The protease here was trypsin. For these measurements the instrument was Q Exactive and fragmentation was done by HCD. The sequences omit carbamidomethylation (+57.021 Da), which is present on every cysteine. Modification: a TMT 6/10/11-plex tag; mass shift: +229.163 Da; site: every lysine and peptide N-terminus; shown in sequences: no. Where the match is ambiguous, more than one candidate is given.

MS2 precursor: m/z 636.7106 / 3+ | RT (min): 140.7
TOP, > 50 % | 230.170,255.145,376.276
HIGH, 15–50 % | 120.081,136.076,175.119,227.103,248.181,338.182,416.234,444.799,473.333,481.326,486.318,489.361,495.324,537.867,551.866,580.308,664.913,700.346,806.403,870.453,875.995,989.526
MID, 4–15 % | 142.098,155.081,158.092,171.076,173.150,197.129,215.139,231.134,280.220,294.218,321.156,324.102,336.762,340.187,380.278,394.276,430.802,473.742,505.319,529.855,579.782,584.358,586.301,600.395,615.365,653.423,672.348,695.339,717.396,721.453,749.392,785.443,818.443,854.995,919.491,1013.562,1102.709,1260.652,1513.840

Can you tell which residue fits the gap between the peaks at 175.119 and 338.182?
A residue mass of 163.063, that of tyrosine (Y), matches the observed gap of 163.063.

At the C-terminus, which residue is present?
It is arginine (R).

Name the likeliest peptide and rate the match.
KLSTTLPEIEYR, probability 99%

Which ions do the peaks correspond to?
y1 at 175.119; y2 at 338.182; y4 at 580.308; y6 at 806.403; y7 at 919.491; b1++ at 294.218; b3++ at 394.276; b4++ at 444.799; b5++ at 495.324; b6++ at 551.866; b7++ at 600.395; b8++ at 664.913; b9++ at 721.453; y1-NH3 at 158.092; y2-NH3 at 321.156; b5-H2O++ at 486.318; LPE internal at 340.187; Imm-Y at 136.076; tag ion at 230.170

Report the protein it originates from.
Macoilin (MACO1, Q8N5G2), residues 242 to 253.

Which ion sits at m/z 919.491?
m/z 919.491, ion y7, the last 7 residues (LPEIEYR), charge 1+.